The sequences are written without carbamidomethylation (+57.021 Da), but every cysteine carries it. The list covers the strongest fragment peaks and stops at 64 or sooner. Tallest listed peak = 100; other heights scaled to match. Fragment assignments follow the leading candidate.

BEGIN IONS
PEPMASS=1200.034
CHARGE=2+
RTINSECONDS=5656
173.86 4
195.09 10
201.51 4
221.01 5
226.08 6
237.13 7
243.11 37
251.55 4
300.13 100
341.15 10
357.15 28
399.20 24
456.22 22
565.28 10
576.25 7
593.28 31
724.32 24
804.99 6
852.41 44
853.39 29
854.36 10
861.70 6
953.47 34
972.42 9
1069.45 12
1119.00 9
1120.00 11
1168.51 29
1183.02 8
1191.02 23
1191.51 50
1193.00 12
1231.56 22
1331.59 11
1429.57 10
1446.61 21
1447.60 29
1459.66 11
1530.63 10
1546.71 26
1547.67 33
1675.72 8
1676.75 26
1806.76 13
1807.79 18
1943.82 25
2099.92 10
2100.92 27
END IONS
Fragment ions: int. HG = 195.09 | b2-NH3 = 226.08 | int. VH = 237.13 | b2 = 243.11 | y3 = 300.13 | int. PEN = 341.15 | b3 = 357.15 | y4 = 399.20 | b4 = 456.22 | a5 = 565.28 | b5-NH3 = 576.25 | b5 = 593.28 | b6 = 724.32 | y8 = 852.41 | y9 = 953.47 | y17 2+ = 972.42 | b9 = 1069.45 | b19 2+ = 1119.00 | b10 = 1168.51 | p-H2O 2+ = 1191.02 | p-NH3 2+ = 1191.51 | y11 = 1231.56 | b11 = 1331.59 | b12-NH3 = 1429.57 | b12 = 1446.61 | y13 = 1459.66 | b13-NH3 = 1530.63 | y14 = 1546.71 | b13 = 1547.67 | y15 = 1675.72 | y16 = 1806.76 | y17 = 1943.82 | b18 = 2099.92
Proposed peptide: NQNVHMESEVYDTPENIVHGS
Conf.: confident, 99%
Also possible: none
Modifications: none; Calculated monoisotopic mass: 2398.0496 Da; Matched intensity: 79%; Bonds covered: 15 of 20; Taxon: Homo sapiens; Precursor neutral mass: 2398.053 Da

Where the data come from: Species sampled: Homo sapiens. Conditions of this sample: material: peripheral blood mononuclear cell nuclear extract; treatment: none (nuclear proteome); extract: nuclear extract, FASP digest; method: label-free, SAX fractionation; fraction: SAX pH 4. Note that fragmentation was by HCD.